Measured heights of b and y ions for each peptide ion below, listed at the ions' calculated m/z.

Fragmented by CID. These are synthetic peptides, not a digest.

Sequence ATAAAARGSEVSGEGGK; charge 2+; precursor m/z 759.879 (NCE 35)
<peaks>
244.1292(0.030) b3
261.1557(0.310) y3
315.1663(0.040) b4
386.2034(0.030) b5
390.1983(0.060) y4
447.2198(0.270) y5
457.2405(0.020) b6
531.7623(0.020) y11^2
534.2518(0.600) y6
567.2809(0.040) y12^2
602.7994(0.080) y13^2
613.3416(0.240) b7
629.8047(0.060) b14^2
633.3203(0.450) y7
638.3180(0.110) y14^2
670.3631(0.050) b8
673.8366(0.340) y15^2
686.8262(0.030) b16^2
724.3604(0.150) y16^2
849.3948(0.060) y9
886.4377(0.830) b10
906.4163(0.310) y10
985.5061(0.770) b11
1062.5175(0.080) y11
1072.5382(0.360) b12
1129.5596(0.180) b13
1133.5546(0.140) y12
1204.5917(0.120) y13
1258.6022(1.000) b14
1275.6288(0.050) y14
1315.6237(0.260) b15
1346.6659(0.040) y15
1372.6451(0.270) b16
</peaks>

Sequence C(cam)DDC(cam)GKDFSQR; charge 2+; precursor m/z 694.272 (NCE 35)
<peaks>
276.0649(0.113) b2
303.1775(0.127) y2
390.2096(0.197) y3
391.0918(0.310) b3
419.2143(0.014) y7^2
426.1366(0.014) b7^2
499.6707(1.000) b8^2
537.2780(0.887) y4
551.1224(0.085) b4
556.7431(0.831) y9^2
607.2161(0.070) b10^2
608.1439(0.141) b5
614.2566(0.183) y10^2
652.3049(0.789) y5
736.2389(0.099) b6
780.3999(0.127) y6
837.4213(0.423) y7
851.2658(0.366) b7
997.4520(0.380) y8
998.3342(0.183) b8
1085.3663(0.070) b9
1112.4789(0.169) y9
1213.4248(0.099) b10
</peaks>

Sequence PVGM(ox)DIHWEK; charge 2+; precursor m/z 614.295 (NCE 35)
<peaks>
197.1284(0.110) b2
254.1499(0.050) b3
276.1554(0.090) y2
383.6812(0.020) b7^2
401.1853(0.070) b4
462.2347(0.460) y3
476.7209(0.080) b8^2
487.7237(0.020) y7^2
516.2123(0.920) b5
541.2422(0.420) b9^2
565.7686(0.430) y9^2
599.2936(0.370) y4
629.2963(0.070) b6
712.3777(0.370) y5
766.3552(0.420) b7
827.4046(0.190) y6
952.4346(0.230) b8
974.4400(0.060) y7
1031.4615(1.000) y8
1081.4772(0.270) b9
1130.5299(0.080) y9
</peaks>

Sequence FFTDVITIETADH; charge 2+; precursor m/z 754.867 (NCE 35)
<peaks>
271.1037(0.030) y2
295.1441(0.070) b2
342.1408(0.030) y3
393.6851(0.040) y7^2
396.1918(0.080) b3
443.1885(0.160) y4
450.2271(0.060) y8^2
499.7613(0.060) y9^2
511.2187(0.140) b4
557.2748(0.090) y10^2
572.2311(0.490) y5
607.7986(0.120) y11^2
610.2871(0.450) b5
681.3328(0.220) y12^2
685.3151(0.630) y6
723.3712(0.630) b6
786.3629(0.690) y7
824.4189(0.250) b7
899.4469(1.000) y8
937.5029(0.200) b8
998.5153(0.230) y9
1066.5455(0.090) b9
1113.5422(0.130) y10
1167.5933(0.040) b10
1214.5900(0.340) y11
1238.6304(0.050) b11
1353.6572(0.210) b12
</peaks>

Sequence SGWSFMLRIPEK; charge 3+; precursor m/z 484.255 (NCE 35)
<peaks>
145.0608(0.020) b2
187.1077(0.040) y3^2
331.1401(0.090) b3
373.2082(0.020) y3
378.2423(0.010) y6^2
418.1721(0.030) b4
443.7626(0.030) y7^2
517.2968(0.150) y8^2
560.8128(0.940) y9^2
652.8264(0.060) b11^2
653.8525(1.000) y10^2
682.3632(0.100) y11^2
</peaks>

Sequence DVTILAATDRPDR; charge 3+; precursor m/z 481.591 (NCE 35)
<peaks>
215.1026(0.080) b2
316.1503(0.030) b3
380.1908(0.020) y6^2
415.7094(0.030) y7^2
429.2344(0.030) b4
451.2279(0.120) y8^2
507.7700(0.320) y9^2
542.3184(0.020) b5
564.3120(0.160) y10^2
613.3555(0.010) b6
614.8359(1.000) y11^2
</peaks>